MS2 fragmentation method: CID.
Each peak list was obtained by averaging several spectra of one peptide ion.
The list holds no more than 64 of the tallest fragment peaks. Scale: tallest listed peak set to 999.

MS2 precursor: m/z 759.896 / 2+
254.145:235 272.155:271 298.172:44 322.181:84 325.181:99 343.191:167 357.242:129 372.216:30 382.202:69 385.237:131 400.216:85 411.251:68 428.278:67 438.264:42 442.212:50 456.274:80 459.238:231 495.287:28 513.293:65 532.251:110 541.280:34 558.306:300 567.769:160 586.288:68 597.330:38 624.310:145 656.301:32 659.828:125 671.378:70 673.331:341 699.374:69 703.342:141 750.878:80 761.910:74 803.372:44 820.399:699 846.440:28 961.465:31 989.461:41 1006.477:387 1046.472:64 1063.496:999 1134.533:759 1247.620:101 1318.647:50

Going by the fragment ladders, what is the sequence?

The precursor ion (m/z 759.896, charge 2+) has a neutral mass of 1517.777 Da.

y ladder, starting at 19.018 for water plus a proton, read from the C-terminus:
y2 322.181: +303.163 = a gap, perhaps F + R
y3 459.238: +137.057 = H
y4 558.306: +99.068 = V
y5 673.331: +115.025 = D
y6 820.399: +147.068 = F
y7 1006.477: +186.078 = W
y8 1063.496: +57.019 = G
y9 1134.533: +71.037 = A
y10 1247.620: +113.087 = L/I
y11 1318.647: +71.027 = A
Subtract the last y ion from the whole peptide (MH+): 200.14 = a stretch of undetermined residues

b-ion series, N-terminus onward, starting at 1.007 (a proton):
b? 272.155: +271.148 = a gap, perhaps D + R
b? 385.237: +113.082 = L/I
b? 456.274: +71.037 = A
b? 513.293: +57.019 = G
b? 699.374: +186.081 = W
b? 846.440: +147.066 = F
b? 961.465: +115.025 = D

What the steps support is [200.14 Da]ALAGWFDVH[303.163 Da]; they leave the rest open. L = Leu or Ile.

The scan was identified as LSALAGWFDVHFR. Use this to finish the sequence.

The gap of 200.14 is LS, calculated 200.116.
The gap of 303.163 is FR, calculated 303.170.
Whole peptide: calculated 1517.778 Da, measured 1517.777.

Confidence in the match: firm
Marked peaks:
m/z 254.145: b3-H2O
m/z 272.155: b3
m/z 322.181: y2
m/z 343.191: int SALA
m/z 357.242: a4
m/z 385.237: b4
m/z 428.278: a5
m/z 438.264: b5-H2O
m/z 442.212: y3-NH3
m/z 456.274: b5
m/z 459.238: y3
m/z 495.287: b6-H2O
m/z 513.293: b6
m/z 532.251: y8++
m/z 541.280: y4-NH3
m/z 558.306: y4
m/z 567.769: y9++
m/z 624.310: y10++
m/z 656.301: y5-NH3
m/z 659.828: y11++
m/z 671.378: a7
m/z 673.331: y5
m/z 699.374: b7
m/z 703.342: y12++
m/z 750.878: p-H2O++
m/z 803.372: y6-NH3
m/z 820.399: y6
m/z 846.440: b8
m/z 961.465: b9
m/z 1006.477: y7
m/z 1046.472: y8-NH3
m/z 1063.496: y8
m/z 1134.533: y9
m/z 1247.620: y10
m/z 1318.647: y11